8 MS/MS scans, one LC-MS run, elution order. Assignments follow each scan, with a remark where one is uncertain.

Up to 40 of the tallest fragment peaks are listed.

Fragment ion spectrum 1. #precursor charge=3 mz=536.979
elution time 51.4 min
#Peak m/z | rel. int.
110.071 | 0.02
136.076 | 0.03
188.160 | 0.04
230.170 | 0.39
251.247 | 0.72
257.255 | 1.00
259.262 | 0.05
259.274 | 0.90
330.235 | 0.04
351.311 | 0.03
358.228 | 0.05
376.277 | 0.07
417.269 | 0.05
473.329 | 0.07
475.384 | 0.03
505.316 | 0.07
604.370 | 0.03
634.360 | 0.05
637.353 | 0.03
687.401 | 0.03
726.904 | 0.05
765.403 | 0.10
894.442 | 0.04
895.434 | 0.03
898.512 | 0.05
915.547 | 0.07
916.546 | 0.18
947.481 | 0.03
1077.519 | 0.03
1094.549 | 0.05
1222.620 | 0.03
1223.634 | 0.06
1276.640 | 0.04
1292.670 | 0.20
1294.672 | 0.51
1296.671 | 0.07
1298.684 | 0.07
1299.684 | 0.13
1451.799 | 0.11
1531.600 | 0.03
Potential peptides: {"(+229.16)-QK(+229.16)EMEEK(+229.16)": 0.90}
Bonds covered: 6 of 6
Peak assignments:
mz,ion
230.170,cleaved tag
765.403,y4
505.316,y2
376.277,y1
634.360,y3
358.228,b1
330.235,a1
894.442,y5

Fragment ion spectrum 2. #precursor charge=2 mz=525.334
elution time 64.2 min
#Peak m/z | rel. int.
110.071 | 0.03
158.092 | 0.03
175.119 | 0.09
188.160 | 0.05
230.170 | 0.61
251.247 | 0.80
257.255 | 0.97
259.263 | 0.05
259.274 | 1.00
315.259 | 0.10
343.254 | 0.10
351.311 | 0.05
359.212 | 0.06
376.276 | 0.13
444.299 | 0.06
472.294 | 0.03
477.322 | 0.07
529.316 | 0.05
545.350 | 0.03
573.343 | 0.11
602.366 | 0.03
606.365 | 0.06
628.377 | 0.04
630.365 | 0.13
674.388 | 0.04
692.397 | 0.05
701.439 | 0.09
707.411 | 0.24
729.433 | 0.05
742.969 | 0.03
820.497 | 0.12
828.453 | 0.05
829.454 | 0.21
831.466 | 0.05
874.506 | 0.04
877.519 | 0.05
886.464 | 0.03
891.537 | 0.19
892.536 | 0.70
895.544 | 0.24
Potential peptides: no confident match

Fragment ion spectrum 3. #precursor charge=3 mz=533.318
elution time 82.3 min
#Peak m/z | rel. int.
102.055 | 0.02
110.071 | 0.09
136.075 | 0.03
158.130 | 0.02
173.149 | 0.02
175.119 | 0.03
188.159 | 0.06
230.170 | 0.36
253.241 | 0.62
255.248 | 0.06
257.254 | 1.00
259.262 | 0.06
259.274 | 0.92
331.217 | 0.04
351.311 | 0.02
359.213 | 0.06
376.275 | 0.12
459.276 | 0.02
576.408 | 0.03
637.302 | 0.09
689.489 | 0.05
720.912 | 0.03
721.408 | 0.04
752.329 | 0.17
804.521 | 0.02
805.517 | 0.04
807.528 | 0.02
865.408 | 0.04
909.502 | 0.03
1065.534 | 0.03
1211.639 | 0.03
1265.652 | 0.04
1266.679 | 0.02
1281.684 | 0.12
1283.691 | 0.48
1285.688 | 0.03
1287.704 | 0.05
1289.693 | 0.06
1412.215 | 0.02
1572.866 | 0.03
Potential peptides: {"(+229.16)-EYDDLK(+229.16)K(+229.16)": 0.80}
Peak assignments:
mz,ion
230.170,cleaved tag
752.329,b4
376.275,y1
637.302,b3
359.213,b1
331.217,a1
865.408,b5
136.075,immonium Y
102.055,immonium E

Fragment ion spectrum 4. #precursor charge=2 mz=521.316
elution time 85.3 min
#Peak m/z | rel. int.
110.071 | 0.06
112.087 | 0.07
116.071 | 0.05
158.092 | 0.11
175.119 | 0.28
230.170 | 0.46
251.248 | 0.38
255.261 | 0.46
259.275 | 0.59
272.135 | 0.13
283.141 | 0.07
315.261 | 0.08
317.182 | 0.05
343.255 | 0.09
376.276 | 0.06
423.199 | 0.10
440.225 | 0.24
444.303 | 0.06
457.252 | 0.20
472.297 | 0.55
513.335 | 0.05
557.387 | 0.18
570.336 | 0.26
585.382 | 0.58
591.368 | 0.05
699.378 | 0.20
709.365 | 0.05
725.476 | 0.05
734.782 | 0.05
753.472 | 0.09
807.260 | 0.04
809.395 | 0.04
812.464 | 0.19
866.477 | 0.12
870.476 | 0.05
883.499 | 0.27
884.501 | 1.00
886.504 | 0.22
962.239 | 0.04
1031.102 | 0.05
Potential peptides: {"(+229.16)-IEIPANR": 0.80}
Peak assignments:
mz,ion
585.382,b3
472.297,b2
230.170,cleaved tag
175.119,y1
570.336,y5
440.225,y4-NH3
699.378,y6
457.252,y4
557.387,a3
272.135,y2-NH3
158.092,y1-NH3
343.255,b1
753.472,b5
315.261,a1
283.141,int. PAN
112.087,immonium R-NH3
444.303,a2
725.476,a5

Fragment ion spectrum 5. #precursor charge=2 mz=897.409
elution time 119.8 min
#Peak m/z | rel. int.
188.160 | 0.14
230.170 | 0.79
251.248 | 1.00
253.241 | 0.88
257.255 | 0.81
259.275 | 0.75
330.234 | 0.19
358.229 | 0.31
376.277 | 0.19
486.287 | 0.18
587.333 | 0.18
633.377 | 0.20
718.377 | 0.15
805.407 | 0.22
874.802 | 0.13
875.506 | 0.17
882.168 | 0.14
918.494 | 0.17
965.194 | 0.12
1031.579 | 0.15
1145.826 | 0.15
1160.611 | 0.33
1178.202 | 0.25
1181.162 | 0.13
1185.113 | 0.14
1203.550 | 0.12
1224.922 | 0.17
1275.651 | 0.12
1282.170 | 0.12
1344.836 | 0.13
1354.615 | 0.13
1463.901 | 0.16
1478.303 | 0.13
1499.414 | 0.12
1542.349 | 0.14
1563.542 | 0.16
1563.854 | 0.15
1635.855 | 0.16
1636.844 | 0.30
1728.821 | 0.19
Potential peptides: unknown

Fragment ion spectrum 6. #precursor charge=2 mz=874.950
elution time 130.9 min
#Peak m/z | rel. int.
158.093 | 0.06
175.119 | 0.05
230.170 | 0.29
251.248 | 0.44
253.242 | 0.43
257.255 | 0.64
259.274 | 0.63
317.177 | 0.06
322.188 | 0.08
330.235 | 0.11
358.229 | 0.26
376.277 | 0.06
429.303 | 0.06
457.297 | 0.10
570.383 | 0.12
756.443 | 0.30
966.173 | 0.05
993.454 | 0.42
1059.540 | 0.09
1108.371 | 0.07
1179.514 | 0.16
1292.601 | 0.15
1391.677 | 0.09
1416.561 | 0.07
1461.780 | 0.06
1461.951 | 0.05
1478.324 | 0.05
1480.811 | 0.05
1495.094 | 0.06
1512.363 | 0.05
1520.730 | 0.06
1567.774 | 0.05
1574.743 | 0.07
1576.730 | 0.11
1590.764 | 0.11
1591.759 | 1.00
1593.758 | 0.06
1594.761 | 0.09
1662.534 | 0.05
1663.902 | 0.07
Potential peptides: {"(+229.16)-QVIADWNNQEFR": 0.95}
Bonds covered: 6 of 11
Source protein: Dynein heavy chain, axonemal (MGAL_10B002493, A0A8B6FN07)
Peak assignments:
mz,ion
993.454,y7
756.443,b5
230.170,cleaved tag
358.229,b1
1179.514,y9
1292.601,y10
570.383,b3
330.235,a1
457.297,b2
1391.677,y11
322.188,y2
429.303,a2
158.093,y1-NH3
175.119,y1

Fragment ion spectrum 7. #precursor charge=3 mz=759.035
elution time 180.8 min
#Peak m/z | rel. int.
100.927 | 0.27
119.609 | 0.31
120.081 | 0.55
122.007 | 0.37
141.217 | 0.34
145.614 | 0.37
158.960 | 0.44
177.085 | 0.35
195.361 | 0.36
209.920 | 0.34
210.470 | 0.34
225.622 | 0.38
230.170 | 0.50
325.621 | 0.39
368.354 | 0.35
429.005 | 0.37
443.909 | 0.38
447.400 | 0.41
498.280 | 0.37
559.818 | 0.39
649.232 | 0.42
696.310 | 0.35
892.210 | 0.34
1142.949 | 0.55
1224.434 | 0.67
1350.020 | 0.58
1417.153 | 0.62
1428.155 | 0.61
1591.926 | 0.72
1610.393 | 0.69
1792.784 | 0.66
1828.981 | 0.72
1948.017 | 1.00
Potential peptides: unknown

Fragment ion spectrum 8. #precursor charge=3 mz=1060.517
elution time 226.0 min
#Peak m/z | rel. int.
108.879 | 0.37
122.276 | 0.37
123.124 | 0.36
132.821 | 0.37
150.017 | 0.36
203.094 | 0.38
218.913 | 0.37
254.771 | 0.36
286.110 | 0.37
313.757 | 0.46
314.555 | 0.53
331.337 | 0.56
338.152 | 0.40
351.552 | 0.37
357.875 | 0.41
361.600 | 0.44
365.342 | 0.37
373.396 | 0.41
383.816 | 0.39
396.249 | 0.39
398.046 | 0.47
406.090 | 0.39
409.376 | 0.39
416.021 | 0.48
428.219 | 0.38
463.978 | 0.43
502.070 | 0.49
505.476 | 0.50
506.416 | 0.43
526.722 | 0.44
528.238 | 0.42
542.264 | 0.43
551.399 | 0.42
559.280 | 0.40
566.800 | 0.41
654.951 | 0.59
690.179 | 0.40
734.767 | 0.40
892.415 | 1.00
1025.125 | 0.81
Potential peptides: not identified

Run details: Sample from Mytilus galloprovincialis. Mediterranean mussels were exposed for 7 and 28 days to seawater (control), an acetone solvent control, or 10 µg/L of the flame retardant TDCPP, and their gill proteomes were compared. Gill protein pools from the six treatments were labelled with TMT 6-plex, with one pool per treatment in each of three multiplexed experiments. Each experiment was split into eight high-pH reversed-phase fractions. Sample details: run type: fraction series; material: gills; mixed conditions: control, solvent control (acetone) and TDCPP 10 µg/L at 7 and 28 days; extract: high pH reversed-phase peptide fraction; fraction: fraction 4. The digestion used trypsin. Mass spectrometer used: LTQ Orbitrap Elite.